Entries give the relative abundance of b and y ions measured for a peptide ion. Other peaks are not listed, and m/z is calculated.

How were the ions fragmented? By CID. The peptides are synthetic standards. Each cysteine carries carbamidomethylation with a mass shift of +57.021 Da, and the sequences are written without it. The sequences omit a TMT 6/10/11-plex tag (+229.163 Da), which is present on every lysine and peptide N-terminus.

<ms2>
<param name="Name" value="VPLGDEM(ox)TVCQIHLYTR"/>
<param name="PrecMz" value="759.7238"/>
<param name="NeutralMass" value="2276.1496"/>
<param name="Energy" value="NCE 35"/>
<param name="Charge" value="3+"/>
<peak_mz>276.167 276.661 329.239 345.190 439.230 539.375 545.777 552.314 595.311 596.397 645.835 689.373 711.424 719.352 783.874 802.457 840.466 841.387 863.429 869.898 919.971 930.516 974.966 987.502 1001.502 1052.026 1088.550 1090.546 1187.618 1189.615 1290.662 1588.791</peak_mz>
<relInt>0.105 0.053 0.526 0.105 0.526 0.316 0.211 0.684 0.158 0.211 0.105 1.000 0.631 0.158 0.211 0.369 0.474 0.263 0.737 0.053 0.526 0.369 0.842 0.211 0.316 0.105 0.158 0.895 0.263 0.158 0.105 0.053</relInt>
<label>"y2" "y4++" "b1" "y5++" "y3" "b3" "y8++" "y4" "y9++" "b4" "y10++" "y5" "b5" "y11++" "y12++" "y6" "b6" "y13++" "b13++" "y14++" "b14++" "y7" "y16++" "b7" "b15++" "b16++" "b8" "y8" "b9" "y9" "y10" "b12"</label>
</ms2>

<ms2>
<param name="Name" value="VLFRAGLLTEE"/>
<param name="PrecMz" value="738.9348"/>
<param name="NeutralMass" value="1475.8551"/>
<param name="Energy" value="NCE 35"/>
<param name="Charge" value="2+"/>
<peak_mz>329.239 378.151 437.279 442.323 491.235 493.821 550.363 589.391 600.887 665.408 745.492 816.529 873.551 888.479 986.635 1035.547 1099.719 1148.631 1200.767</peak_mz>
<relInt>0.170 0.030 0.040 0.110 0.010 0.100 0.180 0.060 0.240 1.000 0.030 0.010 0.030 0.080 0.080 0.160 0.100 0.340 0.030</relInt>
<label>"b1" "y3" "b6++" "b2" "y4" "b7++" "b8++" "b3" "b9++" "b10++" "b4" "b5" "b6" "y8" "b7" "y9" "b8" "y10" "b9"</label>
</ms2>

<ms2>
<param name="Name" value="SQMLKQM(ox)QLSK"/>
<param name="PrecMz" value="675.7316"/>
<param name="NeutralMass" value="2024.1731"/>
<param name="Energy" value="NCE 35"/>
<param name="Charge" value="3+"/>
<peak_mz>463.308 576.392 587.855 725.402</peak_mz>
<relInt>0.500 0.500 1.000 0.500</relInt>
<label>"y2" "y3" "b6++" "b8++"</label>
</ms2>

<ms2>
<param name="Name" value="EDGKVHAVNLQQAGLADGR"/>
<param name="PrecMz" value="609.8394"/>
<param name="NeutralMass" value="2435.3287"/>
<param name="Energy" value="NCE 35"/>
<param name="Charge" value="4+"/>
<peak_mz>232.140 347.167 375.554 394.206 399.233 418.204 432.255 458.236 470.270 474.240 494.297 507.965 514.778 531.261 550.651 562.827 571.799 588.310 593.337 598.345 617.016 636.023 647.880 655.039 656.852 659.347 673.718 697.397 704.901 725.381 735.739 754.746 761.443 787.406 825.472 889.502 915.464 925.020 953.545 1028.548 1142.591</peak_mz>
<relInt>0.090 0.040 0.060 0.020 0.100 0.140 0.040 0.020 0.390 0.050 0.060 0.460 0.140 0.080 1.000 0.060 0.020 0.580 0.480 0.040 0.810 0.430 0.110 0.030 0.020 0.330 0.230 0.050 0.180 0.010 0.190 0.020 0.200 0.270 0.290 0.040 0.080 0.010 0.020 0.010 0.020</relInt>
<label>"y2" "y3" "b6+++" "y8++" "b7+++" "y4" "b8+++" "y9++" "b9+++" "b2" "b5++" "b10+++" "y10++" "b3" "b11+++" "b6++" "y11++" "y6" "b12+++" "b7++" "b13+++" "b14+++" "b8++" "y17+++" "y13++" "y7" "b15+++" "b16+++" "b9++" "y14++" "b17+++" "b18+++" "b10++" "y8" "b11++" "b12++" "y9" "b13++" "y16++" "y10" "y11"</label>
</ms2>

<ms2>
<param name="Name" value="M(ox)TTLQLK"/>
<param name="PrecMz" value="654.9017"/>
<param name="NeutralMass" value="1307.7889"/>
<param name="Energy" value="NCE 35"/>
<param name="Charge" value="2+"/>
<peak_mz>376.276 377.206 478.253 489.360 579.301 617.418 692.385 730.502 820.444 831.550 932.598 933.528</peak_mz>
<relInt>1.000 0.490 0.140 0.730 0.180 0.540 0.270 0.470 0.420 0.650 0.870 0.720</relInt>
<label>"y1" "b1" "b2" "y2" "b3" "y3" "b4" "y4" "b5" "y5" "y6" "b6"</label>
</ms2>

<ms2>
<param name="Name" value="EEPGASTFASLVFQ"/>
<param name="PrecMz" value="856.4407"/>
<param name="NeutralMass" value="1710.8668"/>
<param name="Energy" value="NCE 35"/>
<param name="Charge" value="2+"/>
<peak_mz>294.145 359.213 393.213 488.255 506.297 593.329 642.330 664.366 713.367 800.399 811.435 901.446 912.483 999.515 1048.515 1119.552 1206.584 1224.626 1319.668 1353.668 1418.736 1565.805</peak_mz>
<relInt>0.488 0.049 0.146 0.342 0.073 0.146 0.049 0.122 0.171 0.098 0.122 0.098 0.049 0.073 0.195 0.268 0.146 0.195 0.317 0.049 1.000 0.049</relInt>
<label>"y2" "b1" "y3" "b2" "y4" "y5" "b4" "y6" "b5" "b6" "y7" "b7" "y8" "y9" "b8" "b9" "b10" "y12" "b11" "y13" "b12" "b13"</label>
</ms2>

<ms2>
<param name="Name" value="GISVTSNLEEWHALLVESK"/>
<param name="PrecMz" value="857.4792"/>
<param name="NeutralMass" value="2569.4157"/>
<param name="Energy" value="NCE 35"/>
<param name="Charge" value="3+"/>
<peak_mz>376.276 400.276 463.308 487.308 563.345 586.376 592.350 656.385 687.424 691.419 720.906 774.456 785.427 791.907 804.503 827.425 841.969 883.967 888.499 898.991 917.587 940.509 942.507 988.624 990.044 993.031 1001.583 1042.565 1054.565 1086.081 1098.081 1125.683 1130.625 1142.623 1259.668 1311.762 1440.805 1445.747</peak_mz>
<relInt>0.160 0.030 0.310 0.030 0.110 0.060 0.560 0.100 0.060 0.730 0.040 0.030 0.020 0.520 0.580 0.810 0.030 0.550 0.070 0.010 0.500 1.000 0.020 0.490 0.400 0.010 0.070 0.010 0.400 0.030 0.170 0.160 0.100 0.010 0.340 0.030 0.020 0.300</relInt>
<label>"y1" "b2" "y2" "b3" "y8++" "b4" "y3" "y9++" "b5" "y4" "y10++" "b6" "y11++" "b12++" "y5" "b13++" "y12++" "b14++" "b7" "y13++" "y6" "b15++" "y14++" "y7" "b16++" "y15++" "b8" "y16++" "b17++" "y17++" "b18++" "y8" "b9" "y18++" "b10" "y9" "y10" "b11"</label>
</ms2>

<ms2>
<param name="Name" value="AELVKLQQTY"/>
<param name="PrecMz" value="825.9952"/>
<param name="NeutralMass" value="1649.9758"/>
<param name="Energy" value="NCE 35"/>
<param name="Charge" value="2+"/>
<peak_mz>283.129 301.207 411.187 430.250 500.334 543.334 556.876 620.905 642.402 652.330 675.895 684.934 735.458 999.660 1009.588 1108.656 1112.744 1221.740 1240.803 1350.783 1368.861</peak_mz>
<relInt>0.010 0.080 0.010 0.300 0.400 0.370 0.320 0.620 0.270 0.010 0.030 0.900 1.000 0.210 0.330 0.200 0.180 0.210 0.150 0.110 0.010</relInt>
<label>"y2" "b1" "y3" "b2" "b5++" "b3" "b6++" "b7++" "b4" "y5" "y9++" "b8++" "b9++" "b5" "y6" "y7" "b6" "y8" "b7" "y9" "b8"</label>
</ms2>

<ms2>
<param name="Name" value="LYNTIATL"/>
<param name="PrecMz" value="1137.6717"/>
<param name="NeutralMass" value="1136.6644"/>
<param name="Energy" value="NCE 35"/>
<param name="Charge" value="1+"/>
<peak_mz>343.254 506.318 620.361 721.408 834.492 905.529 1006.577</peak_mz>
<relInt>0.040 0.110 0.190 0.510 0.870 1.000 0.750</relInt>
<label>"b1" "b2" "b3" "b4" "b5" "b6" "b7"</label>
</ms2>